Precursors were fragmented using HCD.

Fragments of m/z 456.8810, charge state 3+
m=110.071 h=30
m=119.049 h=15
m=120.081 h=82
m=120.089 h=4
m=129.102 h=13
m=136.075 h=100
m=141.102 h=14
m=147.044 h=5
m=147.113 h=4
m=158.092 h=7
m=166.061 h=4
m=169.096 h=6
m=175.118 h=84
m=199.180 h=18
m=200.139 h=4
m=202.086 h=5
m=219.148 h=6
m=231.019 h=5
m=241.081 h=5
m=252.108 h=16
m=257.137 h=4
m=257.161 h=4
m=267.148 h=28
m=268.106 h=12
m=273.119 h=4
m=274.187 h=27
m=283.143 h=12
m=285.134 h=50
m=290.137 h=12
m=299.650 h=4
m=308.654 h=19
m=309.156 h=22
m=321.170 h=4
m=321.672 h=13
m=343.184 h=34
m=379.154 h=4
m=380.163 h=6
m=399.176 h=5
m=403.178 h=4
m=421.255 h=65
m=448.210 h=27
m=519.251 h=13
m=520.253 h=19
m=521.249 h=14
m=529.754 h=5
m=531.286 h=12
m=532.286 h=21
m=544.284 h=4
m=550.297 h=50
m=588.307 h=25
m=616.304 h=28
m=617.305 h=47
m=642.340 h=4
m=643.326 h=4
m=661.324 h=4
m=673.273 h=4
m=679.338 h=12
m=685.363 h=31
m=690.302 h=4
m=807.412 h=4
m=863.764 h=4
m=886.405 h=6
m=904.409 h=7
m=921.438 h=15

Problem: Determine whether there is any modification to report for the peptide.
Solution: None to report.

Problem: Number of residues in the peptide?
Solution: 10 residues in total.

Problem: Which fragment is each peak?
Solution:
  136.075 Y immonium
  175.118 y1
  120.081 F immonium
  421.255 y3
  285.134 int(FH)
  550.297 y4
  110.071 H immonium
  274.187 y2
  532.286 y4-H2O
  252.108 int(HN)
  921.438 y7
  283.143 a2
  679.338 y5
  158.092 y1-NH3
  904.409 y7-NH3
  399.176 int(FHN)
  529.754 y8++
  690.302 b5
  661.324 y5-H2O
  257.161 y2-NH3
  257.137 int(FH-CO)
  673.273 b5-NH3

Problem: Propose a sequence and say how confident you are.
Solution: YFHNQEEFVR (secure, 99%)

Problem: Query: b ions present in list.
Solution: b5.

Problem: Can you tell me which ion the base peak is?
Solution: m/z 136.075 is assigned as Y immonium, that is, the immonium ion of tyrosine.

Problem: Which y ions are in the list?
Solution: y1, y2, y3, y4, y5, y7 and y8.